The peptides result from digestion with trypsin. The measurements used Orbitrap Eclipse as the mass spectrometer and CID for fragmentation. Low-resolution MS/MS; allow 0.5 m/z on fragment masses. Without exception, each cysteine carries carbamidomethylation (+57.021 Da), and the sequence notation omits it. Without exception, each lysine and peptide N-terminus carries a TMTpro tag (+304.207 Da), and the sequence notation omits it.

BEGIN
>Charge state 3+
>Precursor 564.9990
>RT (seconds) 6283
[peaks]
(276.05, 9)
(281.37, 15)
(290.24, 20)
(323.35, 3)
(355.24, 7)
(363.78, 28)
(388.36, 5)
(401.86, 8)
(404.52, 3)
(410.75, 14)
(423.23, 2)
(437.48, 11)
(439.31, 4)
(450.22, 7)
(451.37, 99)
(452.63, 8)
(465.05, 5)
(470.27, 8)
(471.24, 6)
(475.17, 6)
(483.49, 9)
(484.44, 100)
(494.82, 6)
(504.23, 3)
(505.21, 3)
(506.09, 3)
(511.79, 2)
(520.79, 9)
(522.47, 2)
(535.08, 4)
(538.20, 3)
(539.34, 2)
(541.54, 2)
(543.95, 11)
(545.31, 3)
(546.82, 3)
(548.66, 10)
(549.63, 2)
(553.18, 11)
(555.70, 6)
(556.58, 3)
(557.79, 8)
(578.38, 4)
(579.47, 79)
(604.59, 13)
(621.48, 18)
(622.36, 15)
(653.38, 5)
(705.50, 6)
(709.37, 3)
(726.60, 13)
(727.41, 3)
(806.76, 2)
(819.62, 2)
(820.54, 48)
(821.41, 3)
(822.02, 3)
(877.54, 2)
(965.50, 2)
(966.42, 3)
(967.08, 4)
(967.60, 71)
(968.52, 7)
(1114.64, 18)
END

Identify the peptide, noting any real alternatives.
VTVTDFFQK
Confidence: high, 99%

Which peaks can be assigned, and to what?
484.44 = b6^2+, 451.37 = y1, 579.47 = y2, 967.60 = b6, 820.54 = b5, 363.78 = y3^2+, 290.24 = y2^2+, 1114.64 = b7, 410.75 = b5^2+, 726.60 = y3, 604.59 = b3, 437.48 = y4^2+, 557.79 = b7^2+, 968.52 = b6 M+1, 705.50 = b4, 494.82 = y5^2+, 545.31 = y6^2+, 727.41 = y3 M+1, 821.41 = b5 M+1

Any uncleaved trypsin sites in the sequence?
No missed cleavages.

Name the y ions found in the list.
y1, y2, y3, y4, y5 and y6.